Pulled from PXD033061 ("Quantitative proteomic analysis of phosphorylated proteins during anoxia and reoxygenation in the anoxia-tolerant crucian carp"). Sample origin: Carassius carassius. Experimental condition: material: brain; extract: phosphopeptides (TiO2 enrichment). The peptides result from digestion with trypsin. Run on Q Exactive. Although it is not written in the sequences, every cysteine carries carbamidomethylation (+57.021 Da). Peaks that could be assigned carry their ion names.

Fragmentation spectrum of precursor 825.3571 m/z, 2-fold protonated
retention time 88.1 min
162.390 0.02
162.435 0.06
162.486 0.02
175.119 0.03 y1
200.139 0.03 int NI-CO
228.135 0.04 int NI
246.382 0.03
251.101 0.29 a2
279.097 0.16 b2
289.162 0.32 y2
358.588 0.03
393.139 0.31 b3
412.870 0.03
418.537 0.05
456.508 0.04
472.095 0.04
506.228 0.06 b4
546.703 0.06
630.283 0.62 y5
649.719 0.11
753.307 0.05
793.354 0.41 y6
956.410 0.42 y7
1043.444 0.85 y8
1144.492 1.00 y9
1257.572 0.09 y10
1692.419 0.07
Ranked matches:
  DYNITSYYPEDNR, probability 0.99
Modified residues: none | Elemental formula: C72H100N18O27 | Calculated mass: 1648.7005 Da | Error: -0.5 ppm | Backbone bonds with an ion: 9 of 12